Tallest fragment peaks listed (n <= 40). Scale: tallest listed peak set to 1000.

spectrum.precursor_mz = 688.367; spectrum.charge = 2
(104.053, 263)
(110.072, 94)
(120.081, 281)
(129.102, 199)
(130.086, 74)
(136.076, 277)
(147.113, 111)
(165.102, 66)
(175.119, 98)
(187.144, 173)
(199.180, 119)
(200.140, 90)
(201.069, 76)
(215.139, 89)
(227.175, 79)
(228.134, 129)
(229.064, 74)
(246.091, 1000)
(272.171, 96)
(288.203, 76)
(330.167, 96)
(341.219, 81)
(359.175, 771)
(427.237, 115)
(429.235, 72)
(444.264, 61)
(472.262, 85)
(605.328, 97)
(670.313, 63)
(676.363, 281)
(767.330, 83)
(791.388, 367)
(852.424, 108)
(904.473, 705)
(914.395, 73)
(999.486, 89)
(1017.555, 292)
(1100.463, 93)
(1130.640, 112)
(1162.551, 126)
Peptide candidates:
  MNLIIDAGNTSVK	99%
Mods: none; Theoretical neutral mass: 1374.7177 Da; Intensity explained: 69%; Backbone bonds with an ion: 7 of 12; Residues the ladder does not order: M1-N2, G8-V12
Ions assigned: 246.091 = b2, 359.175 = b3, 904.473 = y9, 791.388 = y8, 1017.555 = y10, 676.363 = y7, 104.053 = immonium M, 129.102 = y1-18, 228.134 = int. NL, 199.180 = int. LI-28, 1130.640 = y11, 147.113 = y1, 605.328 = y6, 200.140 = int. NL-28, 472.262 = b4, 341.219 = int. NLI, 227.175 = int. LI, 130.086 = y1-17, 229.064 = b2-17, 444.264 = a4

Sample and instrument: Taxon: Maribacter sp. MAR_2009_72. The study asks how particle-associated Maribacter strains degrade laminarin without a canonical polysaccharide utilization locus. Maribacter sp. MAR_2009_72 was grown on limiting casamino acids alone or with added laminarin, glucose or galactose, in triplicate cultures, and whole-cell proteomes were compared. Experimental condition: strain: MAR_2009_72 (DSM 29384); material: cells; medium: HaHa_100V with 0.3 g/L casamino acids; treatment: galactose; dose: 2 g/L; time: harvest at OD600 0.25. Enzyme used for proteolysis: trypsin. The peptide ions were fragmented by HCD; the mass spectrometer was Q Exactive HF.